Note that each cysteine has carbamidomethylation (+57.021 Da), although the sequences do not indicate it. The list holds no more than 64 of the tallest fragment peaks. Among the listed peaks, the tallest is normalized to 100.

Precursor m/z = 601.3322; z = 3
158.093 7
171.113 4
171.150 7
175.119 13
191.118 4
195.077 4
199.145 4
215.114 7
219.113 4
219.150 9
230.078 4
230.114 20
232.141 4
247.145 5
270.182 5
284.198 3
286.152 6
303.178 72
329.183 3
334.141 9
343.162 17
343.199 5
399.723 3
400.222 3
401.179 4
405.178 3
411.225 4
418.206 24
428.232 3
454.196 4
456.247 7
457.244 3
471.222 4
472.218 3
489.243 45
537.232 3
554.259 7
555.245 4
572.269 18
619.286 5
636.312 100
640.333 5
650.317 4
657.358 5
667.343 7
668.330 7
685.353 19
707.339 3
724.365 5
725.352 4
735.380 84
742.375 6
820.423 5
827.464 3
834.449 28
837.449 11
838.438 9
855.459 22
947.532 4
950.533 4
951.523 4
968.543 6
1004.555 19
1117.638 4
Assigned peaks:
175.12 → y1
232.14 → y2
303.18 → y3
418.21 → y4
489.24 → y5
636.31 → y6
735.38 → y7
834.45 → y8
947.53 → y9
1004.56 → y10
1117.64 → y11
230.11 → b2
343.20 → b3
457.24 → b4
572.27 → b5
685.35 → b6
855.46 → b8
968.54 → b9
158.09 → y1-NH3
215.11 → y2-NH3
286.15 → y3-NH3
401.18 → y4-NH3
472.22 → y5-NH3
619.29 → y6-NH3
554.26 → b5-H2O
555.25 → b5-NH3
667.34 → b6-H2O
668.33 → b6-NH3
837.45 → b8-H2O
838.44 → b8-NH3
950.53 → b9-H2O
951.52 → b9-NH3
657.36 → a6
827.46 → a8
171.11 → internal IG
171.15 → internal VV-CO
191.12 → internal FA-CO
199.15 → internal VV
219.11 → internal FA
219.15 → internal VF-CO
230.08 → internal ND
247.15 → internal VF
270.18 → internal GLV
284.20 → internal IIG
334.14 → internal FAD
343.16 → internal LND
405.18 → internal FADA
456.25 → internal LNDI
471.22 → internal QLND
Peptide: TQLNDIIGLVVFADAGR - low, 50%; else TQLNDIIGIVVFADAGR - low, 50%
Neutral mass: 1800.975 Da

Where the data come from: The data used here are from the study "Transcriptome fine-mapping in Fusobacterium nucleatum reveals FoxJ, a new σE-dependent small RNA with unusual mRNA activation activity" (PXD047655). The material is from Fusobacterium nucleatum subsp. nucleatum ATCC 23726. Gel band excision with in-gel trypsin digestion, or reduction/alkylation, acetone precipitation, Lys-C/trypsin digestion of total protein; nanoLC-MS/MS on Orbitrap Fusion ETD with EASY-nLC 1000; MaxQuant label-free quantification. Sample conditions: strain: ATCC 23726; material: cells; genome: NZ_CP028109.1. Peptides were generated by digestion with trypsin. Precursors were fragmented using HCD; instrument: Orbitrap Fusion.